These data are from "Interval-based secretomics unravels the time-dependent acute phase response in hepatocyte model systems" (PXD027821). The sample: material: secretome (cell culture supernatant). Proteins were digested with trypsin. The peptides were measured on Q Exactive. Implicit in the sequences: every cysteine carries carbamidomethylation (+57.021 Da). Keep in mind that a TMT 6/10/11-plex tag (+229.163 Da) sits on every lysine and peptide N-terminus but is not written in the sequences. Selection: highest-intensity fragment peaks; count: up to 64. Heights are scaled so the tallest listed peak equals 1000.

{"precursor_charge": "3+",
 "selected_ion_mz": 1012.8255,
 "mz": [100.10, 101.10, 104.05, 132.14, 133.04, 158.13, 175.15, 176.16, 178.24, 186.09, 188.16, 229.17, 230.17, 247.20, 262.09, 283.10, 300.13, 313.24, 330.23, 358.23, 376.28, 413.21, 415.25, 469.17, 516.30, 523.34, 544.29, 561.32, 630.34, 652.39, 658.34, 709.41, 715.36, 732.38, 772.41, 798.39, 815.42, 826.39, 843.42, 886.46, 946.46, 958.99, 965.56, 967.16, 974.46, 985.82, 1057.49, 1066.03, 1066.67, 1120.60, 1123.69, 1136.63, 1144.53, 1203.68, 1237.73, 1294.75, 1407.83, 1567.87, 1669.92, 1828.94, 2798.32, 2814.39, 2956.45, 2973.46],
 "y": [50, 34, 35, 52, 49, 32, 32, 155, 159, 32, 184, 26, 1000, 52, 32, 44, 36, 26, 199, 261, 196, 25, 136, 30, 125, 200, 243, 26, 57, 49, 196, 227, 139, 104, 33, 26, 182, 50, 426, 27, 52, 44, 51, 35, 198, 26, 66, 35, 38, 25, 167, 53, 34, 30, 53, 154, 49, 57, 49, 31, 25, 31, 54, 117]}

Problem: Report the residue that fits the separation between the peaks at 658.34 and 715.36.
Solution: The residue mass of glycine (G) is 57.02, which matches the gap of 57.02.

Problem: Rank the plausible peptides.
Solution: QGENGQMM[+15.9949]SCTCLGNGKGEFK (near certain)

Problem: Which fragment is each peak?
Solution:
| m/z | ion |
|---|---|
| 376.28 | y1 |
| 523.34 | y2 |
| 652.39 | y3 |
| 709.41 | y4 |
| 1066.67 | y5 |
| 1123.69 | y6 |
| 1237.73 | y7 |
| 1294.75 | y8 |
| 1407.83 | y9 |
| 1567.87 | y10 |
| 1828.94 | y12 |
| 358.23 | b1 |
| 415.25 | b2 |
| 544.29 | b3 |
| 658.34 | b4 |
| 715.36 | b5 |
| 843.42 | b6 |
| 974.46 | b7 |
| 826.39 | b6-17 |
| 1057.49 | b8-64 |
| 1144.53 | b9-64 |
| 330.23 | a1 |
| 516.30 | a3 |
| 630.34 | a4 |
| 815.42 | a6 |
| 946.46 | a7 |
| 186.09 | int. GQ |
| 262.09 | int. CT |
| 300.13 | int. NGQ |
| 230.17 | cleaved tag |

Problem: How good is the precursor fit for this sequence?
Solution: +0.2 ppm, based on a calculated m/z of 1012.8253.

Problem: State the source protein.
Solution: Fibronectin (FN1, P02751), residues 2358 to 2378.